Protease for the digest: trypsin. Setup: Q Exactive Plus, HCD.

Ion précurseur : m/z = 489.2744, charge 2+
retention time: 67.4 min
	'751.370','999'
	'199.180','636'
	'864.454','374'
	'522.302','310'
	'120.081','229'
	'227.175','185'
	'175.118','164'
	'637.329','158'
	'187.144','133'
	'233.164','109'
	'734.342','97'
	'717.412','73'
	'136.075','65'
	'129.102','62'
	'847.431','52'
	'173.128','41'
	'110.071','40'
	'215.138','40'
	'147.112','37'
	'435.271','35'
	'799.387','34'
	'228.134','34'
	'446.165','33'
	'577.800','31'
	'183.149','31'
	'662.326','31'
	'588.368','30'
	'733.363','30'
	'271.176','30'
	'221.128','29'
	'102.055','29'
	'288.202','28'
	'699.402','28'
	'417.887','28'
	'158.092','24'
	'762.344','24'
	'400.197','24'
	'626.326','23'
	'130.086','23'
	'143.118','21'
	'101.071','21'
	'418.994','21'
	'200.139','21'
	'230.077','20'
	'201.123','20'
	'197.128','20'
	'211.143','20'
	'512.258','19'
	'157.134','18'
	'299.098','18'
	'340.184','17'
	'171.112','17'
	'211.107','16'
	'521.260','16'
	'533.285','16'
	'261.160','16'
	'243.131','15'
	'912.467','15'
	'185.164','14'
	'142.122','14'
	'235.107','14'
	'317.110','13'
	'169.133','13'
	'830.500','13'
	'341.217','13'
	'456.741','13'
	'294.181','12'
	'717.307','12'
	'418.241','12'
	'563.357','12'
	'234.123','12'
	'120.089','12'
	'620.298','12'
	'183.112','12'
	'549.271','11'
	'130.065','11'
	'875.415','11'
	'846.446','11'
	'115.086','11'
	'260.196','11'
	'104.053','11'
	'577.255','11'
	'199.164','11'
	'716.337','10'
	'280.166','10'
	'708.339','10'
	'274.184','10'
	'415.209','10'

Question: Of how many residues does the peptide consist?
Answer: It contains 8 residues.

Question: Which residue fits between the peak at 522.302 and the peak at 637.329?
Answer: Here the gap is 115.027, a match for aspartate (D) with its residue mass of 115.027.

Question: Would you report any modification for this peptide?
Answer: No modification to report.

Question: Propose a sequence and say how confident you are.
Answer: ILNDSFLR - 99%

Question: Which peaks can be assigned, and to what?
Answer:
751.370 y(6)
199.180 a(2)
864.454 y(7)
522.302 y(4)
120.081 immonium F
227.175 b(2)
175.118 y(1)
637.329 y(5)
233.164 int FL-CO
734.342 y(6)-NH3
847.431 y(7)-NH3
435.271 y(3)
228.134 int LN
733.363 y(6)-H2O
271.176 y(2)-NH3
288.202 y(2)
158.092 y(1)-NH3
200.139 int LN-CO
230.077 int ND
299.098 int NDS-H2O
261.160 int FL
235.107 int SF
317.110 int NDS
341.217 b(3)
418.241 y(3)-NH3
620.298 y(5)-NH3
846.446 y(7)-H2O

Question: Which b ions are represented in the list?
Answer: b2 and b3.

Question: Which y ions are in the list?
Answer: y1, y2, y3, y4, y5, y6 and y7.